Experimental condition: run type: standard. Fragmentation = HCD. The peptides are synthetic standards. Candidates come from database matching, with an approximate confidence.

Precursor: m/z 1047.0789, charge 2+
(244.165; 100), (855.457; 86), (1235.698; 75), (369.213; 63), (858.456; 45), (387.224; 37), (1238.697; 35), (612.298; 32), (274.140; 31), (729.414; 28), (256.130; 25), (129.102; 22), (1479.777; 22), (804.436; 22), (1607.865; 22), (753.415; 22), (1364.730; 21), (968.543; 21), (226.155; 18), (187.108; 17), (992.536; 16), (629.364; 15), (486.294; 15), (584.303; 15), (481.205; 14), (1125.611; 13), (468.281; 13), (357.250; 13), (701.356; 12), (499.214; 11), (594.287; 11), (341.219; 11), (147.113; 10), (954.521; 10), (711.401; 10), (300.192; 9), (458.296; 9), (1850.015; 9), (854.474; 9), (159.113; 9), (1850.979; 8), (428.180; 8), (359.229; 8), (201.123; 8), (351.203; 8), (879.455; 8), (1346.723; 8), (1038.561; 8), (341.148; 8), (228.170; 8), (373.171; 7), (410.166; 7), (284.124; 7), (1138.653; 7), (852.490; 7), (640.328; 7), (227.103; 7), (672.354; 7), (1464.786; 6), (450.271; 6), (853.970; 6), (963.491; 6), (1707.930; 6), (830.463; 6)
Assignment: SVSLVKDEPGLLPEGGSALPK - very high
Mods: none; Calculated mass: 2092.1416 Da; Precursor error: +0.8 ppm; Bond coverage: 14 of 20; Observed mass: 2092.143 Da; Order taken from the database: S1-V2, G10-L11, P13-E14, G15-A18
Ions assigned:
ion	m/z
y(1)-18	129.10
y(1)	147.11
a(2)	159.11
b(2)	187.11
internal SL	201.12
y(2)-18	226.16
internal EP	227.10
internal VK	228.17
y(2)	244.17
b(3)-18	256.13
b(3)	274.14
internal EPG	284.12
internal VSL	300.19
internal PEGG	341.15
y(3)	357.25
a(4)	359.23
b(4)-18	369.21
internal KDE	373.17
b(4)	387.22
internal PEGGS	428.18
a(5)	458.30
b(5)-18	468.28
b(5)	486.29
internal PEGGSA	499.21
y(7)	629.36
b(7)-18	711.40
b(7)	729.41
y(16)(2+)	804.44
a(8)	830.46
y(17)(2+)	853.97
y(17)(2+) M+1	854.47
y(9)	855.46
b(8)	858.46
y(10)	968.54
parent-17(2+)	1038.56
b(11)	1125.61
y(12)	1138.65
y(13)	1235.70
b(12)	1238.70
y(14)-18	1346.72
y(14)	1364.73
b(14)	1464.79
y(15)	1479.78
y(16)	1607.87